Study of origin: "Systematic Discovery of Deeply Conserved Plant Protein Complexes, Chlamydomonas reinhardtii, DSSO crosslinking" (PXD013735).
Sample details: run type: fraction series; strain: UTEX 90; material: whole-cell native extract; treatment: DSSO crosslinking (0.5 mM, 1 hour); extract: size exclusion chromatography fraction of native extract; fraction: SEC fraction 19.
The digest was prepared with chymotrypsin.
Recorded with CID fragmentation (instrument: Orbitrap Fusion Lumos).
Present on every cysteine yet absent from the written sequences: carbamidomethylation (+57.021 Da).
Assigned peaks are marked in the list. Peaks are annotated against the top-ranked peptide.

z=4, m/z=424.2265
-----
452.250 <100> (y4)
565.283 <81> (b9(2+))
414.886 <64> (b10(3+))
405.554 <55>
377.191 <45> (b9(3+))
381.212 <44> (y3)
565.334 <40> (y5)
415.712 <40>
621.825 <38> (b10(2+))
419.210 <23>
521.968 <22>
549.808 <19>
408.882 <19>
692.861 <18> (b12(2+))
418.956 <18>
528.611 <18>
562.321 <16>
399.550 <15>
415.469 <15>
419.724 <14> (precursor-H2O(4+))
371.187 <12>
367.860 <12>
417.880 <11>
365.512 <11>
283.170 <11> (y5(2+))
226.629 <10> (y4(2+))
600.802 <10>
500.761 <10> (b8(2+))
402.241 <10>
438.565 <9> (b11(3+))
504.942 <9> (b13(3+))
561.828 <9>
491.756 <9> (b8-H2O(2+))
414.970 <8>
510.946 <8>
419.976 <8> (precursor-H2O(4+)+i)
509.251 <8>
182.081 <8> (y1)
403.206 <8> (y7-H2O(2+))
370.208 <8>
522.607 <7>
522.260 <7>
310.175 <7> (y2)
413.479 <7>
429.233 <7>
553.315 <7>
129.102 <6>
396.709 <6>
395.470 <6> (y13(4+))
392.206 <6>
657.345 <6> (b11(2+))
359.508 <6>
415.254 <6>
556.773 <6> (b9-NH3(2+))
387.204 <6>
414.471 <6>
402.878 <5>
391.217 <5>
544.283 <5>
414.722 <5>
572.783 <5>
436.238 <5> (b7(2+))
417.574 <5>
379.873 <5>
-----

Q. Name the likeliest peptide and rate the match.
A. DNRKKTQEELAAKY [99%]